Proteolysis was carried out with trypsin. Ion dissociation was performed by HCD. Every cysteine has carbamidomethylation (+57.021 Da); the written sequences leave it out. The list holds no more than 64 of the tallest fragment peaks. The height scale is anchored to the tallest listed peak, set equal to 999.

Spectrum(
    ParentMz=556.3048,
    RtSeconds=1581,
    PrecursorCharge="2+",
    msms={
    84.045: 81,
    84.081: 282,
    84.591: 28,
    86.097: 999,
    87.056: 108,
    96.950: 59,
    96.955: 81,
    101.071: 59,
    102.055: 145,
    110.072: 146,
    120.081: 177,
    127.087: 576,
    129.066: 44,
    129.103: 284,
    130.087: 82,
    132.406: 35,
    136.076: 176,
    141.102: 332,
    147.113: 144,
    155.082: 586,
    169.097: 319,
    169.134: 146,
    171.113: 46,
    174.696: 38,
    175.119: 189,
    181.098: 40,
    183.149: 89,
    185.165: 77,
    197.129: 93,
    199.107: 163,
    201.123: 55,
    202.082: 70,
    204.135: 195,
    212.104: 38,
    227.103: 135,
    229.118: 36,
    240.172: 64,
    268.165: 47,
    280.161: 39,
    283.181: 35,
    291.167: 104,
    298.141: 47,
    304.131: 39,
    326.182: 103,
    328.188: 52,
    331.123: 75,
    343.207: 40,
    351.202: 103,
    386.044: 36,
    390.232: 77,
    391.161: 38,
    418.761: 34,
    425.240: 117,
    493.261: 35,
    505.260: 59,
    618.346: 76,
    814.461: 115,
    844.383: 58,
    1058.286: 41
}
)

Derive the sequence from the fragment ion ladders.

The precursor ion (m/z 556.3048, charge 2+) has a neutral mass of 1110.595 Da.

y ladder, starting at 19.018 for water plus a proton, read from the C-terminus:
y1 147.113: +128.095 = K
y2 204.135: +57.022 = G
y3 291.167: +87.032 = S
y4 390.232: +99.065 = V
y5 505.260: +115.028 = D
y6 618.346: +113.086 = L/I
y8 814.461: +196.115 = a gap that could be P + V
MH+ minus the last y ion: 297.14 = residues not identified by this step

b ladder, read from the N-terminal end, beginning with a proton (1.007):
b2 169.097: +168.090 = a gap that could be A + P
b3 298.141: +129.044 = E

These singly charged ions give only part of the sequence: [gap 168.090]E[gap 196.115]LDVSGK. L is written for L/I.

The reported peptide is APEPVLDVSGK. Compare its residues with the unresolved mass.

168.090 Da is AP, whose residues add up to 168.090.
196.115 Da is PV, whose residues add up to 196.121.
Peptide mass: 1110.592 Da (calculated).

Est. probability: 0.99
Assigned peaks:
mz,ion
84.045,immonium E-18
84.081,immonium K-17
86.097,immonium L/I
102.055,immonium E
129.103,y1-18
130.087,y1-17
141.102,a2
147.113,y1
169.097,b2
204.135,y2
291.167,y3
298.141,b3
328.188,VLD internal
390.232,y4
425.240,PVLD internal
505.260,y5
618.346,y6
814.461,y8